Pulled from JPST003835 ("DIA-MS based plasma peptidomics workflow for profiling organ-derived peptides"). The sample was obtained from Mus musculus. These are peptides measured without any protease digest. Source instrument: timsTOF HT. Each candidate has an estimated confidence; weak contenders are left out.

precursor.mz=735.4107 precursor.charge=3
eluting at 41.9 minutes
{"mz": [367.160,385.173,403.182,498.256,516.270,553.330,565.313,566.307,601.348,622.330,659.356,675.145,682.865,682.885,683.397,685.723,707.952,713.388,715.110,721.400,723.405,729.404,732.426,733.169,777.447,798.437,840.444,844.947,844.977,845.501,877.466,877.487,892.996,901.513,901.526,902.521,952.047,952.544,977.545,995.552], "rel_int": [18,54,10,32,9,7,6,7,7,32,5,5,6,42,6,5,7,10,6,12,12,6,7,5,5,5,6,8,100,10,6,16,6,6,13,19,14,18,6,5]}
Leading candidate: [+42.0106]-ATSTLPQVPYKVGVVGYGRLG - near certain
Molecular formula: C101H162N26O29
Monoisotopic mass: 2203.2001 Da
Precursor error: +4.6 ppm
Explained intensity: 69%
Backbone bonds with an ion: 10 of 20
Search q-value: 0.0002
Species: Mus musculus
Residues whose order the peaks leave open: A1-T2, P6-Q7, P9-V12, G13-V14, Y17-G21
Assigned peaks: b4-H2O = 385.17, b4 = 403.18, b5-H2O = 498.26, b5 = 516.27, y5 = 565.31, y6 = 622.33, y13²⁺ = 682.89, y7 = 721.40, p-H2O³⁺ = 729.40, y14²⁺ = 732.43, b8 = 840.44, y16²⁺ = 844.98, y9 = 877.49, b17-H2O²⁺ = 893.00, y17²⁺ = 901.53, y18²⁺ = 952.05, y18²⁺+i = 952.54, y19²⁺ = 995.55